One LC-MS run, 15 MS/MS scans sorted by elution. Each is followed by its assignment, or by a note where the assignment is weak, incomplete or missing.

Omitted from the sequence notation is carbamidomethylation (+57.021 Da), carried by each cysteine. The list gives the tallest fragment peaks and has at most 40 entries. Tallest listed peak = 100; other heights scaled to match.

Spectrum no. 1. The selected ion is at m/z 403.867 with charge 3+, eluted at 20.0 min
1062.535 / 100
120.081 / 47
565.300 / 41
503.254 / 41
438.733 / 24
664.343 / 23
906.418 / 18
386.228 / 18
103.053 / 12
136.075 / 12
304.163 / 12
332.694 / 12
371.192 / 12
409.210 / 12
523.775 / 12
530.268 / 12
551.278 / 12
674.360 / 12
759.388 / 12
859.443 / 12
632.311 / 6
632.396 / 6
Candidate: FGESSLREER
Estimated confidence: good
Mods: none; Monoisotopic mass: 1208.5786 Da; Intensity explained: 29%; Backbone bonds with an ion: 3 of 9; Residues whose order the peaks leave open: F1-G2, S4-E8, E9-R10
Annotated peaks: 120.081 = imm. F, 304.163 = y2, 438.733 = y7²⁺, 503.254 = y8²⁺, 759.388 = b7-H2O

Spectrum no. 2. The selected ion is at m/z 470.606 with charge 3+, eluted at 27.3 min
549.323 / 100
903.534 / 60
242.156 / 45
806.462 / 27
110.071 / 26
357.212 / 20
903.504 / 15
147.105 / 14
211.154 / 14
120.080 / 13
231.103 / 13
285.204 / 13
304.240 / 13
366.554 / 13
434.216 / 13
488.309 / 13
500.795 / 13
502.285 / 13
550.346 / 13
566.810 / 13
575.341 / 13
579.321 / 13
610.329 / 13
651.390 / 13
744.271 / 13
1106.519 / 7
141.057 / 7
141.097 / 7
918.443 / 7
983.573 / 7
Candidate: LAGAPPPPVHAINR
Estimated confidence: good
Mods: none; Monoisotopic mass: 1408.7939 Da; Intensity explained: 46%; Backbone bonds with an ion: 6 of 13; Residues whose order the peaks leave open: L1-G3, P8-V9, H10-R14
Annotated peaks: 110.071 = imm. H, 242.156 = b3, 500.795 = y9²⁺, 502.285 = PPVHA internal, 549.323 = y10²⁺, 610.329 = y5, 806.462 = y7, 903.504 = y8, 983.573 = y9-NH3

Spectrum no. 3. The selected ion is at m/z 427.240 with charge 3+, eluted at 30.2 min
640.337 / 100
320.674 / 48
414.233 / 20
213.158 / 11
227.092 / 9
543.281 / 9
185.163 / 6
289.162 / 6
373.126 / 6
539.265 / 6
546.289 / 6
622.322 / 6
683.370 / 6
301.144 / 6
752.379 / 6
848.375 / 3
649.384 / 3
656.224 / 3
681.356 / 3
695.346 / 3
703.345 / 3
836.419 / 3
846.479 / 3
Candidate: unidentified

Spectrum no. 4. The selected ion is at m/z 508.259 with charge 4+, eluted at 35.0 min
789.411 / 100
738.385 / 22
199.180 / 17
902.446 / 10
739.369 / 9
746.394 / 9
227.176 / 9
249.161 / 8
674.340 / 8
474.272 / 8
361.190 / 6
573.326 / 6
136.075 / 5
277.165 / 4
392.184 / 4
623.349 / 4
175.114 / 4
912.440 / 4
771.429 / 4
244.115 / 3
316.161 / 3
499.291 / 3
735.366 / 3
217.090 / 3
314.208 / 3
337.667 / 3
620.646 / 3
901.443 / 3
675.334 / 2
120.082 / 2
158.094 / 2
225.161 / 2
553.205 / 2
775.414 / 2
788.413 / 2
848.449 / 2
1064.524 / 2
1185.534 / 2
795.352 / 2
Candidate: LDHSPAFGSITETIVTGER
Estimated confidence: tentative
Annotated peaks: 120.082 = imm. F, 158.094 = y1-NH3, 175.114 = y1, 314.208 = TIV internal, 316.161 = PAF internal, 361.190 = y3, 735.366 = b14²⁺, 775.414 = y7, 789.411 = y15²⁺, 901.443 = y17²⁺, 912.440 = b9

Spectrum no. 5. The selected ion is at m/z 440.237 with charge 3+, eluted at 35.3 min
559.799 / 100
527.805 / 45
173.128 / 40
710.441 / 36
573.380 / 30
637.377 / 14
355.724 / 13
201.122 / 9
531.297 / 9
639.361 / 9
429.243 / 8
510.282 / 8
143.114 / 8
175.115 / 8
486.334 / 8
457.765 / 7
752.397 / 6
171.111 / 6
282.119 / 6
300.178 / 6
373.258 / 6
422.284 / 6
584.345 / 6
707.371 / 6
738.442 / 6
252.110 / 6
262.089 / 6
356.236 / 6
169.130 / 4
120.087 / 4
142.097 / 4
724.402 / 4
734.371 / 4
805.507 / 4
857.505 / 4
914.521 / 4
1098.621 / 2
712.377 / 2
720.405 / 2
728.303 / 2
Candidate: SLGM[Oxidation]GFHSLVVR
Estimated confidence: firm
Mods: oxidation on M4; Monoisotopic mass: 1317.6863 Da; Intensity explained: 65%; Backbone bonds with an ion: 9 of 11; Residues whose order the peaks leave open: S1-L2
Annotated peaks: 171.111 = LG internal, 173.128 = a2, 175.115 = y1, 201.122 = b2, 262.089 = GM[Oxidation]G internal, 355.724 = y6²⁺, 356.236 = y3-NH3, 373.258 = y3, 429.243 = y7²⁺, 457.765 = y8²⁺, 486.334 = y4, 531.297 = y9²⁺, 559.799 = y10²⁺, 573.380 = y5, 710.441 = y6, 728.303 = b7-H2O, 857.505 = y7, 914.521 = y8

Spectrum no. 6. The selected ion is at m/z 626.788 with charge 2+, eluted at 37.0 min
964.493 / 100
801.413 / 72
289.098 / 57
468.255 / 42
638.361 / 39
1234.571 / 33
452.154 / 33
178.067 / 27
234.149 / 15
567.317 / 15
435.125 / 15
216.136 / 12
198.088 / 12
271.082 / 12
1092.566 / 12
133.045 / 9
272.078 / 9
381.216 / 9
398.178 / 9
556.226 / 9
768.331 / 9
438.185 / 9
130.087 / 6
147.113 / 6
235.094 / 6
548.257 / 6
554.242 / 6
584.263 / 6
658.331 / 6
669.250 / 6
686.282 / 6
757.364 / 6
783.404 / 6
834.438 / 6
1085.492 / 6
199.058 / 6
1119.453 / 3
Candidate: CQYYAVSFSK
Estimated confidence: firm
Mods: only the fixed ones; Monoisotopic mass: 1251.5594 Da; Intensity explained: 77%; Backbone bonds with an ion: 9 of 9; Residues whose order the peaks leave open: none
Annotated peaks: 130.087 = y1-NH3, 133.045 = a1, 147.113 = y1, 216.136 = y2-H2O, 234.149 = y2, 271.082 = b2-H2O, 272.078 = b2-NH3, 289.098 = b2, 381.216 = y3, 398.178 = YYA internal, 435.125 = b3-NH3, 452.154 = b3, 468.255 = y4, 567.317 = y5, 638.361 = y6, 669.250 = b5-NH3, 686.282 = b5, 768.331 = b6-NH3, 783.404 = y7-H2O, 801.413 = y7, 964.493 = y8, 1092.566 = y9

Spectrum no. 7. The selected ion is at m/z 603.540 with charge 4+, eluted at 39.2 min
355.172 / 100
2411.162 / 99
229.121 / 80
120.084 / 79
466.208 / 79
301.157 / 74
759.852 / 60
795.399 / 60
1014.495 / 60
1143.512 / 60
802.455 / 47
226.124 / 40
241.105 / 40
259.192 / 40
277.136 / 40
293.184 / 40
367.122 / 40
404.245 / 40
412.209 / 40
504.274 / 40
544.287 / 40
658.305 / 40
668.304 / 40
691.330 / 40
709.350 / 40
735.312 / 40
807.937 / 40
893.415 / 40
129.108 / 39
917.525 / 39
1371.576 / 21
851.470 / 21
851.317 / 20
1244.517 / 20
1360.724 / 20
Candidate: HGDGVKDIAFEVEDCDHIVQK
Estimated confidence: good
Mods: only the fixed ones; Monoisotopic mass: 2410.1223 Da; Intensity explained: 43%; Backbone bonds with an ion: 7 of 20; Residues whose order the peaks leave open: H1-G4, K6-D7, I8-A9, E11-V12, D14-K21
Annotated peaks: 120.084 = imm. F, 355.172 = b7²⁺, 367.122 = b4, 466.208 = b5, 691.330 = b7-H2O, 709.350 = b7, 759.852 = y12²⁺, 893.415 = b9, 1014.495 = y8, 1143.512 = y9, 1371.576 = y11, 2411.162 = precursor

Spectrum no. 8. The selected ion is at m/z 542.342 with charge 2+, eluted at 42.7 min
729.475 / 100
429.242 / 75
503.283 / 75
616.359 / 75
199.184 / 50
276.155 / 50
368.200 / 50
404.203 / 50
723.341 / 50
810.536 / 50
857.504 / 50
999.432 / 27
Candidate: IIQLLVQEK
Estimated confidence: firm
Mods: none; Monoisotopic mass: 1082.6699 Da; Intensity explained: 75%; Backbone bonds with an ion: 6 of 8; Residues whose order the peaks leave open: E8-K9
Annotated peaks: 199.184 = a2, 276.155 = y2, 404.203 = y3, 429.242 = y7²⁺, 503.283 = y4, 616.359 = y5, 729.475 = y6, 857.504 = y7

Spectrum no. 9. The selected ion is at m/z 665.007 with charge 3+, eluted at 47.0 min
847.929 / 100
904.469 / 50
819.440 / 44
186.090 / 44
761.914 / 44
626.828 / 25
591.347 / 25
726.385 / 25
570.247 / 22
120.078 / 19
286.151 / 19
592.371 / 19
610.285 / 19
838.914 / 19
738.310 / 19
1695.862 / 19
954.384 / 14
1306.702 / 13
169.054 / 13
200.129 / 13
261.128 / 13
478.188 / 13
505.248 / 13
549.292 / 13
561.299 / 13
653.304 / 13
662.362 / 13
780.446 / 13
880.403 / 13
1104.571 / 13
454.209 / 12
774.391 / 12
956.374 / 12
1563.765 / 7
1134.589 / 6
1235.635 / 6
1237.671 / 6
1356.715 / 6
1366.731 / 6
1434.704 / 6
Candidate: ANIGDAQAMGQRPITFFR
Estimated confidence: firm
Mods: none; Monoisotopic mass: 1992.0000 Da; Intensity explained: 61%; Backbone bonds with an ion: 9 of 17; Residues whose order the peaks leave open: A1-N2, G10-R12, P13-R18
Annotated peaks: 120.078 = imm. F, 186.090 = b2, 454.209 = b5-NH3, 561.299 = y9²⁺, 626.828 = y10²⁺, 653.304 = b7-NH3, 662.362 = y11²⁺, 726.385 = y12²⁺, 761.914 = y13²⁺, 780.446 = y6, 819.440 = y14²⁺, 838.914 = y15-H2O²⁺, 847.929 = y15²⁺, 904.469 = y16²⁺, 1104.571 = y9-NH3, 1235.635 = y10-NH3, 1306.702 = y11-NH3, 1434.704 = y12-NH3

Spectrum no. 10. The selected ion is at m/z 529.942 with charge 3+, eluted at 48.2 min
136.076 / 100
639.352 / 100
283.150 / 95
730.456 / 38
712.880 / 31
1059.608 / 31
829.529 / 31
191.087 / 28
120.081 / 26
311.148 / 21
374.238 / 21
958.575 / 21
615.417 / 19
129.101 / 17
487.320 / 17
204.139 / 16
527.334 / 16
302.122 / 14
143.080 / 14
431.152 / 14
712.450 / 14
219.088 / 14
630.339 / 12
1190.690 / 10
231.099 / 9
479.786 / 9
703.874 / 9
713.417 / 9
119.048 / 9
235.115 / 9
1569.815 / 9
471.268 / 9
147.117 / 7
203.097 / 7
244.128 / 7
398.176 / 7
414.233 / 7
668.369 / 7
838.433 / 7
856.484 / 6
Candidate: YFSMTEVDKLGIGK
Estimated confidence: firm
Mods: none; Monoisotopic mass: 1586.8014 Da; Intensity explained: 82%; Backbone bonds with an ion: 12 of 13; Residues whose order the peaks leave open: G11-I12
Annotated peaks: 120.081 = imm. F, 129.101 = y1-H2O, 136.076 = imm. Y, 147.117 = y1, 204.139 = y2, 231.099 = TE internal, 235.115 = FS internal, 244.128 = DK internal, 283.150 = a2, 311.148 = b2, 374.238 = y4, 398.176 = b3, 471.268 = y9-NH3²⁺, 479.786 = y9²⁺, 487.320 = y5, 615.417 = y6, 630.339 = y12-H2O²⁺, 639.352 = y12²⁺, 703.874 = y13-H2O²⁺, 712.450 = y7-H2O, 712.880 = y13²⁺, 713.417 = y7-NH3, 730.456 = y7, 829.529 = y8, 958.575 = y9, 1059.608 = y10, 1190.690 = y11

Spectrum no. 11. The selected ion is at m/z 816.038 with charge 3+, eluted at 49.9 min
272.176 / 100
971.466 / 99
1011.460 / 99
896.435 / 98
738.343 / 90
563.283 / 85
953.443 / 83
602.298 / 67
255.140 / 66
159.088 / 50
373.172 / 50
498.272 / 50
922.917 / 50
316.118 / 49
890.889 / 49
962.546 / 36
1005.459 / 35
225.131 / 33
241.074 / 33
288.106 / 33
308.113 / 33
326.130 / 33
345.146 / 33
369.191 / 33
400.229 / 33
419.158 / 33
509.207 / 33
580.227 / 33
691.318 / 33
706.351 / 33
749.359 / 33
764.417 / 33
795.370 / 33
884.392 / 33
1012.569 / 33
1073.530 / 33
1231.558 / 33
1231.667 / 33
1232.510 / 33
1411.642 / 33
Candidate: GTWEKPGGASPM[Oxidation]GYDFWYQPR
Estimated confidence: firm
Mods: oxidation on M12; Monoisotopic mass: 2445.0848 Da; Intensity explained: 56%; Backbone bonds with an ion: 11 of 20; Residues whose order the peaks leave open: G1-W3, E4-K5, P6-A9, P11-M12, G13-Y14, P20-R21
Annotated peaks: 255.140 = y2-NH3, 272.176 = y2, 345.146 = b3, 400.229 = y3, 563.283 = y4, 602.298 = b5, 738.343 = y11²⁺, 749.359 = y5, 795.370 = b8-H2O, 884.392 = b9, 896.435 = y6, 922.917 = y16²⁺, 953.443 = b10-H2O, 971.466 = b10, 1011.460 = y7, 1231.558 = y9, 1411.642 = y11-CH4SO

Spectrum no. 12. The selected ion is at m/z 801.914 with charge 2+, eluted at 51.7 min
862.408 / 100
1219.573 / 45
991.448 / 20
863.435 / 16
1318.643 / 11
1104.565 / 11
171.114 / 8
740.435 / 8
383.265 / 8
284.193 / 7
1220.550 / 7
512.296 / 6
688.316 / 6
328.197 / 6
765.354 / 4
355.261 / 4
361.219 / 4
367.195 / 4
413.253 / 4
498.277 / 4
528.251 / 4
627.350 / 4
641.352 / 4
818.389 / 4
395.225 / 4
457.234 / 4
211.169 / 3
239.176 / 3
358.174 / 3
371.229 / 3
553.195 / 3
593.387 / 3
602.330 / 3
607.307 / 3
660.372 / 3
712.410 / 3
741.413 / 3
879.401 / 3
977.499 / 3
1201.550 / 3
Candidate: AVLVDLEPGTMDSVR isolated at M+1
Estimated confidence: good
Mods: none; Monoisotopic mass: 1600.8131 Da; Intensity explained: 71%; Backbone bonds with an ion: 9 of 14; Residues whose order the peaks leave open: A1-V2, G9-T10, M11-D12, S13-R15
Annotated peaks: 171.114 = b2, 284.193 = b3, 361.219 = y3, 383.265 = b4, 457.234 = VDLE internal, 498.277 = b5, 593.387 = b6-H2O, 607.307 = y5, 740.435 = b7, 765.354 = y7, 862.408 = y8, 977.499 = b10-H2O, 991.448 = y9, 1104.565 = y10, 1201.550 = y11-H2O, 1219.573 = y11, 1318.643 = y12

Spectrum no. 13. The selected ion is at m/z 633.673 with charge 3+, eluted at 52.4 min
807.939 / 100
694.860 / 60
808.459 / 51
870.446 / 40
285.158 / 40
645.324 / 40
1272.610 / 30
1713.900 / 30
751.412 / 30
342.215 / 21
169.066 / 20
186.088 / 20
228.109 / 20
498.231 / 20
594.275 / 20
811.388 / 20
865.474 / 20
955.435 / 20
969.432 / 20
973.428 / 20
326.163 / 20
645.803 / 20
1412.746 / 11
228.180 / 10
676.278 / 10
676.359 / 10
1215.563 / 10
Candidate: GQVLLVGELWEREQSR
Estimated confidence: good
Mods: none; Monoisotopic mass: 1898.0010 Da; Intensity explained: 55%; Backbone bonds with an ion: 5 of 15; Residues whose order the peaks leave open: G1-Q2, G7-R16
Annotated peaks: 169.066 = b2-NH3, 186.088 = b2, 285.158 = b3, 645.324 = y10²⁺, 694.860 = y11²⁺, 751.412 = y12²⁺, 807.939 = y13²⁺, 973.428 = y7-NH3, 1215.563 = y9-NH3, 1272.610 = y10-NH3, 1713.900 = y14

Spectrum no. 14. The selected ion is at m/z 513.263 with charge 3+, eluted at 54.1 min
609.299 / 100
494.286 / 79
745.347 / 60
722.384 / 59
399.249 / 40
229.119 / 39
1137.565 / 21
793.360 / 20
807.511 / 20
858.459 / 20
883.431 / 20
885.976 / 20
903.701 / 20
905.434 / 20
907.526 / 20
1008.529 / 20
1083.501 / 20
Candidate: SLEAACLALDVGYR
Estimated confidence: good
Mods: only the fixed ones; Monoisotopic mass: 1536.7606 Da; Intensity explained: 60%; Backbone bonds with an ion: 5 of 13; Residues whose order the peaks leave open: S1-A4, A5-L7, V11-R14
Annotated peaks: 229.119 = LD internal, 494.286 = y4, 609.299 = y5, 722.384 = y6, 745.347 = b7, 1137.565 = y10

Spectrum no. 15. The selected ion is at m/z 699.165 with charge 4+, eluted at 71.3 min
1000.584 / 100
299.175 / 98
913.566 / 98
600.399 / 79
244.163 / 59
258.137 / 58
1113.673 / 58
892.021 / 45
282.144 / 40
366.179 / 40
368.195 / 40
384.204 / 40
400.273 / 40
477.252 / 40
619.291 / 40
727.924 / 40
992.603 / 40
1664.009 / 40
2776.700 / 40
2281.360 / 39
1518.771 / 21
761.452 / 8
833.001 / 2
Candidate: QGLTLGAGLSLTQVKNVLSDVVSRLPK
Estimated confidence: good
Mods: none; Monoisotopic mass: 2792.6124 Da; Intensity explained: 63%; Backbone bonds with an ion: 9 of 26; Residues whose order the peaks leave open: Q1-L3, T4-L11, T12-V14, K15-V17, D20-V22, R24-L25, P26-K27
Annotated peaks: 244.163 = y2, 282.144 = b3-NH3, 299.175 = b3, 600.399 = y5, 727.924 = y13²⁺, 833.001 = y15-NH3²⁺, 892.021 = y16²⁺, 913.566 = y8, 1000.584 = y9, 1113.673 = y10, 1664.009 = y15-H2O, 2281.360 = b23

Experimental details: Proteins were cut into peptides with trypsin.